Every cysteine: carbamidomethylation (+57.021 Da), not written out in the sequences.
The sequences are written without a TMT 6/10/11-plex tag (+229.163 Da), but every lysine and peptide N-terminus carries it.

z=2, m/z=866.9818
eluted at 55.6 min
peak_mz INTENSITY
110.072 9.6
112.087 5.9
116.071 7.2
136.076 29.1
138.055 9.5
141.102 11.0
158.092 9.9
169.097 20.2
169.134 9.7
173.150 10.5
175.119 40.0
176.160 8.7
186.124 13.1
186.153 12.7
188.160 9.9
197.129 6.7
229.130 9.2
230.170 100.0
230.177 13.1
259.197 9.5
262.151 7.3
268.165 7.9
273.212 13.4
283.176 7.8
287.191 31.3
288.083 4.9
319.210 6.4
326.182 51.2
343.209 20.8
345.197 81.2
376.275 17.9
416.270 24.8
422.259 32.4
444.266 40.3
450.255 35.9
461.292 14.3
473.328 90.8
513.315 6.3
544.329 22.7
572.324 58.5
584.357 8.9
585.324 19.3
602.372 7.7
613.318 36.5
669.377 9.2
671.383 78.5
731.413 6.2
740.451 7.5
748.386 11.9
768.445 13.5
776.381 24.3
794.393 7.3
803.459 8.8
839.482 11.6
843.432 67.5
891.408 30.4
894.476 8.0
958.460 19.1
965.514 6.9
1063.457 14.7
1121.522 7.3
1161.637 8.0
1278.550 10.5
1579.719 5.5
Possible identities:
1) DVQPVAYEEPK, probability 99%
Modified residues: only the fixed ones
Theoretical neutral mass: 1731.9449 Da
Precursor mass error: +2.4 ppm
Measured neutral mass: 1731.949 Da
Peaks accounted for: 136.076: imm. Y | 230.170: tag ion | 268.165: internal-PVA | 345.197: b1 | 376.275: y1 | 416.270: a2 | 444.266: b2 | 473.328: y2 | 544.329: a3 | 572.324: b3 | 584.357: y3-18 | 602.372: y3 | 669.377: b4 | 731.413: y4 | 740.451: a5 | 768.445: b5 | 839.482: b6 | 894.476: y5 | 965.514: y6 | 1161.637: y8

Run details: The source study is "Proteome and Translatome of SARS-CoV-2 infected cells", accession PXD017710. The sample was obtained from Homo sapiens. Sample conditions: run type: fraction series; material: cells; fraction: 2. Peptides were generated by digestion with trypsin. Acquisition details: instrument Q Exactive HF, fragmentation HCD.